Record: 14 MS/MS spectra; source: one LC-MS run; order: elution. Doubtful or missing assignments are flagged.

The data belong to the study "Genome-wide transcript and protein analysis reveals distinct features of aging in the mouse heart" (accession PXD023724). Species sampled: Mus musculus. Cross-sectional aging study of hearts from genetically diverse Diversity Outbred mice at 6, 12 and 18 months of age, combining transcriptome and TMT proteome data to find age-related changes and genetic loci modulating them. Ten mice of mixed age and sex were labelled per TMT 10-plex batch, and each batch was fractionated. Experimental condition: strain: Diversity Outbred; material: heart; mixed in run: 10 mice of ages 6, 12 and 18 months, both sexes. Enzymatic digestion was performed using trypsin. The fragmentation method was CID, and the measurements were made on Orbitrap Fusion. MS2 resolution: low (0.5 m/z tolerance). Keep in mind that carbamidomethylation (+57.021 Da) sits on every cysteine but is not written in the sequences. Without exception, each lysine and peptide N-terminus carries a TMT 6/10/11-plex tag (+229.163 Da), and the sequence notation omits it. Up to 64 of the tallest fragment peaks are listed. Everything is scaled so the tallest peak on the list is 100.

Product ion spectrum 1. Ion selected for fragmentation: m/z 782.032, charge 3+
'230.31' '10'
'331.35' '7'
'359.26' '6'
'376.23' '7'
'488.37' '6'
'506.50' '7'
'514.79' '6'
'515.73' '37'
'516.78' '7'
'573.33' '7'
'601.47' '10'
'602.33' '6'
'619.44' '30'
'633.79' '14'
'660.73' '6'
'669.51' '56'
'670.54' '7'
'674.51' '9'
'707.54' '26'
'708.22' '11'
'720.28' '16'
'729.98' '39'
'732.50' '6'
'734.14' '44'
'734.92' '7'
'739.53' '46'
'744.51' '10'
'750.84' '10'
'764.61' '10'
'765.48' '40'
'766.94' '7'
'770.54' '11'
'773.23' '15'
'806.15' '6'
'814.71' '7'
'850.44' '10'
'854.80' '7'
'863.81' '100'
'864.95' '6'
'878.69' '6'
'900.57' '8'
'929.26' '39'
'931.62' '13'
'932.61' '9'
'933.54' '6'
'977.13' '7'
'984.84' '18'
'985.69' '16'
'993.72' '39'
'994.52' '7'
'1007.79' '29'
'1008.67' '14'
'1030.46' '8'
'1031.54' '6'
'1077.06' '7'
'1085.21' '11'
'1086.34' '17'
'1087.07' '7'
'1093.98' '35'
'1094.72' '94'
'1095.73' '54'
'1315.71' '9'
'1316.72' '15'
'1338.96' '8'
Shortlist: {"EEGEQEVAVDEGSDENK and a sodium ion in place of a proton (+21.982 Da), position not fixed by the fragments": "90%"}
Explained peaks:
331.35	a1
359.26	b1
376.23	y1
488.37	b2
619.44	y3
669.51	b10++
674.51	b4
707.54	y11++
734.14	b11++
806.15	b13++
863.81	b14++
878.69	y6
900.57	y14++
929.26	y15++
931.62	b6
932.61	b6 isotope
984.84	y16-H2O++ or b16++
993.72	y16++
1007.79	y7
1008.67	y7 isotope
1030.46	b7
1031.54	b7 isotope

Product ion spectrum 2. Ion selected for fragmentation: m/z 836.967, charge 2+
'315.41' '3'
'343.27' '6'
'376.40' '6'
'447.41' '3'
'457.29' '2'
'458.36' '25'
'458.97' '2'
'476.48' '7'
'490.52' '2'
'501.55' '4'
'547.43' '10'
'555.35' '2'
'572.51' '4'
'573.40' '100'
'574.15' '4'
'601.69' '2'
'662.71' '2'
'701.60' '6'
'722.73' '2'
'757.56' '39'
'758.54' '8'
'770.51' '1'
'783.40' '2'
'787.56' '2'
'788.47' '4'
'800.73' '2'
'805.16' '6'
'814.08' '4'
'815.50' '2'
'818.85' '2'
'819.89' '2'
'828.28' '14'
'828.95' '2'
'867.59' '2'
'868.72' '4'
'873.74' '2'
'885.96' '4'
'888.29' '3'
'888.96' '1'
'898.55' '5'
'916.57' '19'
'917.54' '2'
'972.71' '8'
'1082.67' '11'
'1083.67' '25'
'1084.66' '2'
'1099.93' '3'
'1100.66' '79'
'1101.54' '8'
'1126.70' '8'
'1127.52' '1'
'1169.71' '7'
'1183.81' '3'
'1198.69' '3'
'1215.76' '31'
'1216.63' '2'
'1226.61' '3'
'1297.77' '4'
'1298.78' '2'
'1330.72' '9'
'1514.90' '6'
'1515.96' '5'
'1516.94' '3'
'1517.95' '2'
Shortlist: {"IDN[Deamidated]QSQPLGNK": "70%", "IDNQ[Deamidated]SQPLGNK": "30%"}
The peaks do not settle the modification site.
Explained peaks, taking the likeliest candidate:
315.41	a1
343.27	b1
376.40	y1
458.36	b2
490.52	y2
547.43	y3
555.35	b3-H2O
573.40	b3
701.60	b4
757.56	y5
758.54	y5 isotope
770.51	b5-H2O
788.47	b5
828.28	precursor-H2O++
868.72	y6-NH3
898.55	b6-H2O
916.57	b6
917.54	b6 isotope
972.71	y7
1082.67	y8-H2O
1083.67	y8-NH3
1084.66	y8-NH3 isotope
1100.66	y8
1101.54	y8 isotope
1126.70	b8
1127.52	b8 isotope
1183.81	b9
1198.69	y9-NH3
1215.76	y9
1216.63	y9 isotope
1297.77	b10
1298.78	b10 isotope
1330.72	y10

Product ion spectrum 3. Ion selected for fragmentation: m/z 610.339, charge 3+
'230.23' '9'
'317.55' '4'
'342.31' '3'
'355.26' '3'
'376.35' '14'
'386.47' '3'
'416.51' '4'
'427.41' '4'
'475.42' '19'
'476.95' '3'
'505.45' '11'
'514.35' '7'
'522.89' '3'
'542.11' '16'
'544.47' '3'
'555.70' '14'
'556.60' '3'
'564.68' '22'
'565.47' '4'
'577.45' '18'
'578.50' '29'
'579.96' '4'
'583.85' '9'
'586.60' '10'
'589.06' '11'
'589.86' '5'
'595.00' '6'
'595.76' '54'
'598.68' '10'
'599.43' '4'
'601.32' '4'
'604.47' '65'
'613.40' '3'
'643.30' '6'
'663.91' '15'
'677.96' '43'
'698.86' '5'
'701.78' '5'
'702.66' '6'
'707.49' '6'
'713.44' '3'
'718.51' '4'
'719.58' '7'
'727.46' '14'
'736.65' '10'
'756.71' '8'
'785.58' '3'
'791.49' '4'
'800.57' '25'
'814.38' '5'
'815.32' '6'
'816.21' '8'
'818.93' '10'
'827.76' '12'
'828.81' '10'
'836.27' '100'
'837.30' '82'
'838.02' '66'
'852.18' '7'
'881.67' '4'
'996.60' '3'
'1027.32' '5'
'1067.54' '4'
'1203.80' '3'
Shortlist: unidentified

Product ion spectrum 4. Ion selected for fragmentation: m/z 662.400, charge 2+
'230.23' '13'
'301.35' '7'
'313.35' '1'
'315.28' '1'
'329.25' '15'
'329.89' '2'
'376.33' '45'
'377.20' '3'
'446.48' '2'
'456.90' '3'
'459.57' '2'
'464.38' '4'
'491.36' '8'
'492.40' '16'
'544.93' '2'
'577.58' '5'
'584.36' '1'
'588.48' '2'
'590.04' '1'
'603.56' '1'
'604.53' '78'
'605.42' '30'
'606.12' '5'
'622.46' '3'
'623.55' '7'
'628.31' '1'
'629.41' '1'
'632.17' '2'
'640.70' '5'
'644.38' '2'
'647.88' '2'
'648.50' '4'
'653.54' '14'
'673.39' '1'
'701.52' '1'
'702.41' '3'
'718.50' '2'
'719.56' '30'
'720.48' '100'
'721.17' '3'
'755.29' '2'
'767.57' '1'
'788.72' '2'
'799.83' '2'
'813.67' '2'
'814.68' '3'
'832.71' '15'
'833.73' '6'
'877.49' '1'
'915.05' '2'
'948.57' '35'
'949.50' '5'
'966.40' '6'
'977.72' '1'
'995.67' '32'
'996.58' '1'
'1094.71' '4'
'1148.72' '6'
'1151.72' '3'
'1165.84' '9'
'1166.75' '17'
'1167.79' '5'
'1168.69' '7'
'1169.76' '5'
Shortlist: {"VYIN[Deamidated]LDK": "99%"}
Explained peaks:
301.35	a1
329.25	b1
376.33	y1
377.20	y1 isotope
464.38	a2
491.36	y2
492.40	b2
577.58	a3
604.53	y3
605.42	b3
653.54	precursor-H2O++
719.56	y4
720.48	b4
814.68	y5-H2O
832.71	y5
833.73	y5 isotope
948.57	b6
949.50	b6 isotope
995.67	y6
996.58	y6 isotope

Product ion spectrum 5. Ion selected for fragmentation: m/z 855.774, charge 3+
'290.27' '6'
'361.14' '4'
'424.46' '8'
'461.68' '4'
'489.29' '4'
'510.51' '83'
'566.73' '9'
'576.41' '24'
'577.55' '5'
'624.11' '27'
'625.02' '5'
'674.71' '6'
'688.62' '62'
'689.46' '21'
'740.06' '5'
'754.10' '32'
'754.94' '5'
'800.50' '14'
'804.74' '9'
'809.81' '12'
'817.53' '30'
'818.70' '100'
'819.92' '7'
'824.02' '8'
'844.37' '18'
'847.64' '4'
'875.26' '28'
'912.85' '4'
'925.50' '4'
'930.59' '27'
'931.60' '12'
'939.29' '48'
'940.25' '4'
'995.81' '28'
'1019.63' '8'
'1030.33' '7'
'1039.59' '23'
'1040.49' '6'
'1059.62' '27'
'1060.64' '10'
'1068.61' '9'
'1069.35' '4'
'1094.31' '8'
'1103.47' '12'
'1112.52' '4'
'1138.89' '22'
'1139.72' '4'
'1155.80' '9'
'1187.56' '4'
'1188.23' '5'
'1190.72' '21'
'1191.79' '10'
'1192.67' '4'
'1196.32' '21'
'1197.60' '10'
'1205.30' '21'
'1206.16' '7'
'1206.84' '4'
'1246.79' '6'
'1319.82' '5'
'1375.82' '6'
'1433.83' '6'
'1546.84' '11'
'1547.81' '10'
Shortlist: {"KMEGDLNEMEIQLSQAN[Deamidated]R": "90%", "KMEGDLNEMEIQLSQ[Deamidated]ANR": "10%"}
The peaks do not settle the modification site.
Explained peaks, taking the likeliest candidate:
290.27	y2
361.14	y3
424.46	b3++
489.29	y4
510.51	b5++
576.41	y5
577.55	y5 isotope
624.11	b7++
688.62	b8++
689.46	y6
754.10	b9++
800.50	y7-NH3
817.53	y7
818.70	b10++
847.64	b3
875.26	b11++
930.59	y8
931.60	y8 isotope
939.29	b12++
995.81	b13++
1019.63	b5
1059.62	y9
1060.64	y9 isotope
1094.31	b15-H2O++
1103.47	b15++
1138.89	b16++
1190.72	y10
1191.79	y10 isotope
1196.32	b17++
1246.79	b7
1319.82	y11
1375.82	b8
1433.83	y12
1546.84	y13
1547.81	y13 isotope

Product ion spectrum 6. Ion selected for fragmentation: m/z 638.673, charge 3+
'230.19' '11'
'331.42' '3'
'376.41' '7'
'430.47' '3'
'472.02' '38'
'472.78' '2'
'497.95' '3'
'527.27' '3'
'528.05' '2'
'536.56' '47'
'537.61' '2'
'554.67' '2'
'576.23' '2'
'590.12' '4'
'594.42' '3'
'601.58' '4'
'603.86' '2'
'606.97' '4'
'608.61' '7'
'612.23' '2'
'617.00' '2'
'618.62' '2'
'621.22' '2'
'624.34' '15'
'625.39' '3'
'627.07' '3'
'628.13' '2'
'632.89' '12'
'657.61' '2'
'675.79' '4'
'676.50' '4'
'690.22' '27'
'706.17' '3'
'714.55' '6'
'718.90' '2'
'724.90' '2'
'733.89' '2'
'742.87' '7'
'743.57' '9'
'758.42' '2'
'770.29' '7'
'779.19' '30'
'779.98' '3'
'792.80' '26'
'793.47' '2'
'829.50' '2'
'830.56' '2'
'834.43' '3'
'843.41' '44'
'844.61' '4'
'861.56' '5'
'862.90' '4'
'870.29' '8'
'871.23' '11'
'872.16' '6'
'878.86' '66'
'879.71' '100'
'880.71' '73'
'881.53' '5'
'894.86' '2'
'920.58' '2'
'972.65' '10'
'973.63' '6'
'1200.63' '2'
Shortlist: unknown

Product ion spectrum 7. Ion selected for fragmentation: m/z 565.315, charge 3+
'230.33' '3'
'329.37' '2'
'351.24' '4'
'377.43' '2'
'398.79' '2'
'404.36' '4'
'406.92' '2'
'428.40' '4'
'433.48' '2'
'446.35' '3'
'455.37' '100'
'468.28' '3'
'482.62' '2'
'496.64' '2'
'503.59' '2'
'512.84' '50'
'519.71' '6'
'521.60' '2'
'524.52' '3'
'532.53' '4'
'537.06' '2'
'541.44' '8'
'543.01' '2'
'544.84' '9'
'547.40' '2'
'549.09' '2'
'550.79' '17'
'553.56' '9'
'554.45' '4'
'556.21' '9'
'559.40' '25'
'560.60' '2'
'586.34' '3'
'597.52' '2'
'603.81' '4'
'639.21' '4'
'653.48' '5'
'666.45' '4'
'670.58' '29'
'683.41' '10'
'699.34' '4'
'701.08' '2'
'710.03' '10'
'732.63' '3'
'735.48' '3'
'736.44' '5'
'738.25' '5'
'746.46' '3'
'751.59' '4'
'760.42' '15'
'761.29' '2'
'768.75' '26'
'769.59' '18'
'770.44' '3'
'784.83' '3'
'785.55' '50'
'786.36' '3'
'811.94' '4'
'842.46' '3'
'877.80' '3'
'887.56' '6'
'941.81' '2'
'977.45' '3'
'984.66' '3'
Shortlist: {"VVIEDGVGDAVLTR and a sodium ion in place of a proton (+21.982 Da), position not fixed by the fragments": "90%"}
Explained peaks:
329.37	b1
428.40	b2
455.37	y9++
512.84	y10++
541.44	b3
559.40	y5
670.58	b4
683.41	y13++
710.03	b12++
735.48	y7-H2O
760.42	b13++
785.55	b5
786.36	b5 isotope
842.46	b6

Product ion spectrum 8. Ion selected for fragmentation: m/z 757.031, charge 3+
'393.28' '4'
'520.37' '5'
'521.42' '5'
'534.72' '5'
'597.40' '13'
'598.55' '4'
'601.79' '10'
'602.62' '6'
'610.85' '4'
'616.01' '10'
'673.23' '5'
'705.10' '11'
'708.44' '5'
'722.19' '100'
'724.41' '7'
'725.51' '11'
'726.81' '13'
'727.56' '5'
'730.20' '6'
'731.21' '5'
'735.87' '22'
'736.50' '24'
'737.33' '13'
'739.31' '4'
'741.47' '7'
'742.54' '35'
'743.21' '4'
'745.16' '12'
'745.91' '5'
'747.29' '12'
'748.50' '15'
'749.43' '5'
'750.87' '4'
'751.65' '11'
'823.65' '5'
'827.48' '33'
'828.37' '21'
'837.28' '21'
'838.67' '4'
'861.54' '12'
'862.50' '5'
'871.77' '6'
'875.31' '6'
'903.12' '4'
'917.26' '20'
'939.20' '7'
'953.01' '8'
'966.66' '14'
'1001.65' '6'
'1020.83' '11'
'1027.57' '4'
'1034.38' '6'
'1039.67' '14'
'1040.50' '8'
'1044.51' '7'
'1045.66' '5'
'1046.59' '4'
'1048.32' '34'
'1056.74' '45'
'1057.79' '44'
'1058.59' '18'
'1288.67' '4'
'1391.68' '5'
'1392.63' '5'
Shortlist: unknown

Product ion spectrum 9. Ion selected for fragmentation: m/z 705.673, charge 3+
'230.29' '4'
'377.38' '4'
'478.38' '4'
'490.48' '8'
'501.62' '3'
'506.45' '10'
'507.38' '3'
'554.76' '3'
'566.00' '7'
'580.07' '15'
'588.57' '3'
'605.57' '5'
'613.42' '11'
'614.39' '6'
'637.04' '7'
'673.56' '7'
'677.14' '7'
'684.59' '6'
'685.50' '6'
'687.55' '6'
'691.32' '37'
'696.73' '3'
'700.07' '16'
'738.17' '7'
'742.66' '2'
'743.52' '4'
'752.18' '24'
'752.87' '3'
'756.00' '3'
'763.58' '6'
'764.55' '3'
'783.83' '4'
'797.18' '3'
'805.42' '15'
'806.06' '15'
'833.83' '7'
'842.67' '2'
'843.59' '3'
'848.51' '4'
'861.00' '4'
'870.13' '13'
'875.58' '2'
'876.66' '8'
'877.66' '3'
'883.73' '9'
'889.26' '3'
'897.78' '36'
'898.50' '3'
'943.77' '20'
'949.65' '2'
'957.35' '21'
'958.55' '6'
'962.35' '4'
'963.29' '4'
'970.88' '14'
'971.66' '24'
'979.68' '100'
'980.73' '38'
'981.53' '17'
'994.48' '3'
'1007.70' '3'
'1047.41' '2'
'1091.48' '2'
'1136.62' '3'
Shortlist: unidentified

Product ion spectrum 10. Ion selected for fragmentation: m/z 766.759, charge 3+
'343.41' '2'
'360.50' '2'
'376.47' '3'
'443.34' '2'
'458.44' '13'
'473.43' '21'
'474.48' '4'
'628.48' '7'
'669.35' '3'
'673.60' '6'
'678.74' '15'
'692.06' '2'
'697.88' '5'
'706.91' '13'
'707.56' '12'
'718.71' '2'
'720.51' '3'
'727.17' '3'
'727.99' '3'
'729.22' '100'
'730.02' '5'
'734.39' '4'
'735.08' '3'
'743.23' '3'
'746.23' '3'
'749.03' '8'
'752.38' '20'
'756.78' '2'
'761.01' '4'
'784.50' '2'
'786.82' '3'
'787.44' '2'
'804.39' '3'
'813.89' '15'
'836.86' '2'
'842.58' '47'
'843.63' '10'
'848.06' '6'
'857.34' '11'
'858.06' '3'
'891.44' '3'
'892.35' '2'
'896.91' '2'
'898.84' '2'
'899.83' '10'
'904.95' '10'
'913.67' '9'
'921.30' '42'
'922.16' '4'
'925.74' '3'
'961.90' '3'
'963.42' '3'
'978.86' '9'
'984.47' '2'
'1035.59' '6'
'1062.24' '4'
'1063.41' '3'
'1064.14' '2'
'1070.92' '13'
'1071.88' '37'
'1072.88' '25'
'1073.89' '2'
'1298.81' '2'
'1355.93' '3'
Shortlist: unknown

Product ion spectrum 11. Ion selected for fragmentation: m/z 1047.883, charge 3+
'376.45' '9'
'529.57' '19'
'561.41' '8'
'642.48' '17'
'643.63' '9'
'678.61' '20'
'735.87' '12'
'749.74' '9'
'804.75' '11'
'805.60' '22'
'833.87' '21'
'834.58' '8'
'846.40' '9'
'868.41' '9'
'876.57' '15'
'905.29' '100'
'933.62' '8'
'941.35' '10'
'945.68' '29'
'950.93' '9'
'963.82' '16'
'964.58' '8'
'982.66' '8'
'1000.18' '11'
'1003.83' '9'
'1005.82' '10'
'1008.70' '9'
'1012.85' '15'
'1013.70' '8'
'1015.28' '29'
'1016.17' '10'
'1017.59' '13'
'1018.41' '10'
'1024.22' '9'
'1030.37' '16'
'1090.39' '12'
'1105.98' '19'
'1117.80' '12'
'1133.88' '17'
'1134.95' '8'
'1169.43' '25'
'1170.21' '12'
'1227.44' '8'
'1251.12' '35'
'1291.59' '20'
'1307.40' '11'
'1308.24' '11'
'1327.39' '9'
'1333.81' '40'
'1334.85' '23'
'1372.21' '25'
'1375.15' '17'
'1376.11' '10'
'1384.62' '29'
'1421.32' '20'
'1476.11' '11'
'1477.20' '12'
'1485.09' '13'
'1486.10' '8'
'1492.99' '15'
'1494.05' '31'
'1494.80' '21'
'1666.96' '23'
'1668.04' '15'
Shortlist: {"AVEIYASVAQLTPVDSEALENEANK, carrying a sodium ion in place of a proton (+21.982 Da) at an undetermined site": "90%"}
Explained peaks:
376.45	y1
529.57	b3
561.41	y3
642.48	b4
643.63	b4 isotope
804.75	y5
805.60	b5
876.57	b6
905.29	b15++
933.62	y6
941.35	y15++
945.68	b7-H2O
963.82	b7
1090.39	y18++
1117.80	y8
1133.88	b9 or y19++
1169.43	y20++
1251.12	y21++
1291.59	b22++
1307.40	y22++
1333.81	y10
1334.85	y10 isotope
1375.15	b11 or b24-H2O++
1421.32	y24++
1476.11	b12
1477.20	b12 isotope
1666.96	y13
1668.04	y13 isotope

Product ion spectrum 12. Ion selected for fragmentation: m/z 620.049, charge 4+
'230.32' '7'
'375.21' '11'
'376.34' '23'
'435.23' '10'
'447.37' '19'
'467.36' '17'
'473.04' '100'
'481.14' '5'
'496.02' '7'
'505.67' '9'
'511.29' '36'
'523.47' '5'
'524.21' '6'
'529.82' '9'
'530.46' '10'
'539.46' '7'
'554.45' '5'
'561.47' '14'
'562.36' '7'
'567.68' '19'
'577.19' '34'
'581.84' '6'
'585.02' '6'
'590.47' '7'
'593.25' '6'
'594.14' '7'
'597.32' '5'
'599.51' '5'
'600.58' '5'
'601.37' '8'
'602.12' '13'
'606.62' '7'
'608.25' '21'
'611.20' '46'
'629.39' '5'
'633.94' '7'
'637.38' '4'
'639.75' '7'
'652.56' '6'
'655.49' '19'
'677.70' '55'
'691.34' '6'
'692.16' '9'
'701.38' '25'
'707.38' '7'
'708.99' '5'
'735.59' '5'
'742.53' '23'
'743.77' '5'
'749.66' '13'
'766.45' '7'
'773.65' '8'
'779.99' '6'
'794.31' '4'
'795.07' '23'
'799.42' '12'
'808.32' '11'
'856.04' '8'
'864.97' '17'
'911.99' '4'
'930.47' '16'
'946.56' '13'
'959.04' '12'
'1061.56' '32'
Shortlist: no confident match

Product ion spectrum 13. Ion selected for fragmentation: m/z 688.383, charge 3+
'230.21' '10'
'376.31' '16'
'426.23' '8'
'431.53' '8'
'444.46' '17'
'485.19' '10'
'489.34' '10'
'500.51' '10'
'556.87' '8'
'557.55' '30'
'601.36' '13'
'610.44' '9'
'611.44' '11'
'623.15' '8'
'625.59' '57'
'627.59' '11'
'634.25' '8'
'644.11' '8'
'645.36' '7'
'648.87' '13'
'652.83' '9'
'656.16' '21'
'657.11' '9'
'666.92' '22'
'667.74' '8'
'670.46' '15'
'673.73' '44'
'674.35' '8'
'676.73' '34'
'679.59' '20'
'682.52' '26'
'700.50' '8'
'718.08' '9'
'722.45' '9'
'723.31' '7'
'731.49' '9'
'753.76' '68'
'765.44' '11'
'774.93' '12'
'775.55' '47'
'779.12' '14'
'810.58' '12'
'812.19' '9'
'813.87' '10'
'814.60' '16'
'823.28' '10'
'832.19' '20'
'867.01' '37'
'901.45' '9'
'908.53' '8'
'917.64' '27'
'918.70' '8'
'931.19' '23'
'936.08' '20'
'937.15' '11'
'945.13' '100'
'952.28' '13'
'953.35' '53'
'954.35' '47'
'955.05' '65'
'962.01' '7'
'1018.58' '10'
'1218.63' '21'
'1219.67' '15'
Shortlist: {"TLLPVPTFENVSIPER, carrying a sodium ion in place of a proton (+21.982 Da) at an undetermined site": "90%"}
Explained peaks:
444.46	b2
556.87	y9++
557.55	b3
601.36	y5
625.59	b9++
656.16	y11++
673.73	b10-H2O++
700.50	y6
753.76	b5 or y13++
775.55	b12++
810.58	y14++
814.60	y7
823.28	b13-H2O++
832.19	b13++
867.01	y15++
945.13	b15++

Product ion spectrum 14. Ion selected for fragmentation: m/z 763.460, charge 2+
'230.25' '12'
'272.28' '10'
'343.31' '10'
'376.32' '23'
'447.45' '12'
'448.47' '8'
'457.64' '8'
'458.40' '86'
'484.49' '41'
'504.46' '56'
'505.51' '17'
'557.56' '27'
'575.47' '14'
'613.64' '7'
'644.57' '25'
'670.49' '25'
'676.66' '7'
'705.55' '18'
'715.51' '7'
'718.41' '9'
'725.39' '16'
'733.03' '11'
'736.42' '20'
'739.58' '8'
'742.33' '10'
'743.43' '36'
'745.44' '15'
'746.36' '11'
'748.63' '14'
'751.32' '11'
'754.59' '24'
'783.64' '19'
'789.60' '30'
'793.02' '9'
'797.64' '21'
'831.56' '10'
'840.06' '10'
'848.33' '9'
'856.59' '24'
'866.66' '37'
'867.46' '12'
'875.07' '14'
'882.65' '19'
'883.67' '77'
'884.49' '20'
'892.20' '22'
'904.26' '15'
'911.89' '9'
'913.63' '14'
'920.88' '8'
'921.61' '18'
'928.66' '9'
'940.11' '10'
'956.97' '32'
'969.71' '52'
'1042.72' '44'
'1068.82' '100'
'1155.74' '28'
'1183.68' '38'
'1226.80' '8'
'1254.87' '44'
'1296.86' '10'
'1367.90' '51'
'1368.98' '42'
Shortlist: {"LDVSVLGELVPR": "99%"}
Explained peaks:
272.28	y2
343.31	b1
458.40	b2
484.49	y4
557.56	b3
613.64	y5
644.57	b4
670.49	y6
715.51	a5
743.43	b5
754.59	precursor-H2O++
783.64	y7
856.59	b6
882.65	y8
913.63	b7
969.71	y9
1042.72	b8
1068.82	y10
1155.74	b9
1183.68	y11
1226.80	a10
1254.87	b10